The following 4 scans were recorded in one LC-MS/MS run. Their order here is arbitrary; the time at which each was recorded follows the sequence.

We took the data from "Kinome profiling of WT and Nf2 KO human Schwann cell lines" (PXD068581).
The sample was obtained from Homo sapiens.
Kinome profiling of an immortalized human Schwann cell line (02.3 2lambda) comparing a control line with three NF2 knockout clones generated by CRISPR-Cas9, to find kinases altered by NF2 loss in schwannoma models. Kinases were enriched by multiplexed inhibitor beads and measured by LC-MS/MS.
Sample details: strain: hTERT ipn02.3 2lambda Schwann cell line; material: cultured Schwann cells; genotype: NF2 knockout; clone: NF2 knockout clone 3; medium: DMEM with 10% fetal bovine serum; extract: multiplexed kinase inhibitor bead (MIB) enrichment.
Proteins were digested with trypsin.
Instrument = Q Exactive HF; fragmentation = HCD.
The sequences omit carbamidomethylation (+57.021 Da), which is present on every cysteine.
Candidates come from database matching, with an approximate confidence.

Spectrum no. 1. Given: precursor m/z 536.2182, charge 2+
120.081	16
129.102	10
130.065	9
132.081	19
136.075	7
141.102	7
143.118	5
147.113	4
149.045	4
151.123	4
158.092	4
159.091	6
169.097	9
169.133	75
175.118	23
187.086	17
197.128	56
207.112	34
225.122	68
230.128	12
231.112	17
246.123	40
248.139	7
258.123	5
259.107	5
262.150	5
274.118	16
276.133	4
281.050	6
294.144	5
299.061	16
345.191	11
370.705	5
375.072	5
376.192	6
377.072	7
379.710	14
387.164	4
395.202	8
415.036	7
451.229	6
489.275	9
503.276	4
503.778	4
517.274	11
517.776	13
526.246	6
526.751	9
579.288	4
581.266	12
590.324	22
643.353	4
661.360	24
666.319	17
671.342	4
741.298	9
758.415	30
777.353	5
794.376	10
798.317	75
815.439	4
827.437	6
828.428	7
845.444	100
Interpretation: SWGCGEYGR (confident)
Ions assigned: 136.075 = Y immonium | 158.092 = y(1)-NH3 | 159.091 = W immonium | 175.118 = y(1) | 246.123 = a(2) | 274.118 = b(2) | 395.202 = y(3) | 581.266 = y(5) | 741.298 = y(6) | 798.317 = y(7)
RT: 38.4 min

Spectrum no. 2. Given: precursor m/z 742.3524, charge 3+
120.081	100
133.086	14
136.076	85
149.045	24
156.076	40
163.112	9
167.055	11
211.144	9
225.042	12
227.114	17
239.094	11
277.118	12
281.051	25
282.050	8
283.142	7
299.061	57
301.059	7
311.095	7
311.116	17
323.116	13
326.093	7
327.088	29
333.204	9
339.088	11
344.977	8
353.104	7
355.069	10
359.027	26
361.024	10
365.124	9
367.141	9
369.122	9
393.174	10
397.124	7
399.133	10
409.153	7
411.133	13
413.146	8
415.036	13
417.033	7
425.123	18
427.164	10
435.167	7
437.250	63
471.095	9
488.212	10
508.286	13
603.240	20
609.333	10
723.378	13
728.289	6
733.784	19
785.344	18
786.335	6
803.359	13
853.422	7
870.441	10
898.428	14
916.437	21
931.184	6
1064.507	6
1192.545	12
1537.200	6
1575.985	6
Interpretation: LPDFQDSIFEYFNTAPLAH (confident)
Ions assigned: 120.081 = F immonium | 136.076 = Y immonium | 156.076 = y(1) | 211.144 = b(2) | 227.114 = y(2) | 277.118 = internal FE | 437.250 = y(4) | 488.212 = internal PDFQ | 508.286 = y(5) | 603.240 = internal PDFQD | 609.333 = y(6) | 723.378 = y(7) | 785.344 = b(7)-H2O | 786.335 = b(7)-NH3 | 803.359 = b(7) | 853.422 = y(8)-NH3 | 870.441 = y(8) | 898.428 = b(8)-H2O | 916.437 = b(8) | 1192.545 = b(10)
RT: 125.2 min

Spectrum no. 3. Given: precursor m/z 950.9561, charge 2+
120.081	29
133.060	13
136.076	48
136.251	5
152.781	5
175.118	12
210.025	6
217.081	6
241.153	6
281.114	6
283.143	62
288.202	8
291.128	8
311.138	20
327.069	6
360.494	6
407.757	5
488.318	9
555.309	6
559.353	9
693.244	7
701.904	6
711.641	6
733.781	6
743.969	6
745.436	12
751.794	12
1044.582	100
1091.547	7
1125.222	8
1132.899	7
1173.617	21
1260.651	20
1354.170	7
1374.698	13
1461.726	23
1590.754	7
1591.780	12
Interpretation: YFESNSEPTTWASIIR (confident)
Ions assigned: 120.081 = F immonium | 136.076 = Y immonium | 175.118 = y(1) | 217.081 = internal ES | 283.143 = a(2) | 288.202 = y(2) | 311.138 = b(2) | 488.318 = y(4) | 559.353 = y(5) | 745.436 = y(6) | 1044.582 = y(9) | 1173.617 = y(10) | 1260.651 = y(11) | 1374.698 = y(12) | 1461.726 = y(13)
RT: 99.7 min

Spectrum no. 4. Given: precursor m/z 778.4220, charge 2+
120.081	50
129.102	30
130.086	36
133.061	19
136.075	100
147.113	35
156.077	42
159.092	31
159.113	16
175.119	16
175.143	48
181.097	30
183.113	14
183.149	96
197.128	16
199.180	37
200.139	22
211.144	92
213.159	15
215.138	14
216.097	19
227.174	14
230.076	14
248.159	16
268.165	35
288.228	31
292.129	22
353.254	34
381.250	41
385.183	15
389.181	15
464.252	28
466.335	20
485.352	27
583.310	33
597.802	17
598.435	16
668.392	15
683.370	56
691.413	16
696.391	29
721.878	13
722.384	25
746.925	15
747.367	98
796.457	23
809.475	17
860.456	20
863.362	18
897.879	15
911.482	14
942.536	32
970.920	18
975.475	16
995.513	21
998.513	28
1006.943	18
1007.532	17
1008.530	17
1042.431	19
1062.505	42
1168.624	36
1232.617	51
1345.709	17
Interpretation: LPIGLSDIPGEAM[Oxidation]VK (confident)
Ions assigned: 129.102 = y(1)-H2O | 130.086 = y(1)-NH3 | 147.113 = y(1) | 183.149 = a(2) | 211.144 = b(2) | 268.165 = internal PIG | 353.254 = a(4) | 381.250 = b(4) | 464.252 = y(4) | 583.310 = internal PIGLSD | 668.392 = a(7) | 683.370 = y(7)-CH4SO | 696.391 = b(7) | 721.878 = y(14) 2+ | 747.367 = y(7) | 796.457 = y(8)-CH4SO | 809.475 = b(8) | 860.456 = y(8) | 911.482 = y(9)-CH4SO | 975.475 = y(9) | 998.513 = y(10)-CH4SO | 1062.505 = y(10) | 1168.624 = y(12)-CH4SO | 1232.617 = y(12) | 1345.709 = y(13)
RT: 91.0 min